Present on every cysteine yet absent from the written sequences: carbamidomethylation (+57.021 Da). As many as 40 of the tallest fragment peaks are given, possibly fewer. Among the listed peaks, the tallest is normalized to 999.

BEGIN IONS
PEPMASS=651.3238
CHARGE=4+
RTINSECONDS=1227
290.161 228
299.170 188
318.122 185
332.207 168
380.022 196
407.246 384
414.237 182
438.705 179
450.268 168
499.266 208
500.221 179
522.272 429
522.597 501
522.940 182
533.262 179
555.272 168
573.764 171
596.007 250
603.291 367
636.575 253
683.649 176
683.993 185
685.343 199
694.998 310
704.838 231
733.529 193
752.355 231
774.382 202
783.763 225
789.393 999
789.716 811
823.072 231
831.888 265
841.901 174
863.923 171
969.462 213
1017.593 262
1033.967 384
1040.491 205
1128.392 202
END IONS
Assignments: nothing assigned
Proposed sequence: not identified
Observed mass: 2601.266 Da

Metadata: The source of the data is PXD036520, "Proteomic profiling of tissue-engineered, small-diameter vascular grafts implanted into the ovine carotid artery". In terms of species, the sample is from Ovis aries. Cleavage enzyme: trypsin. Acquisition instrument: timsTOF Pro.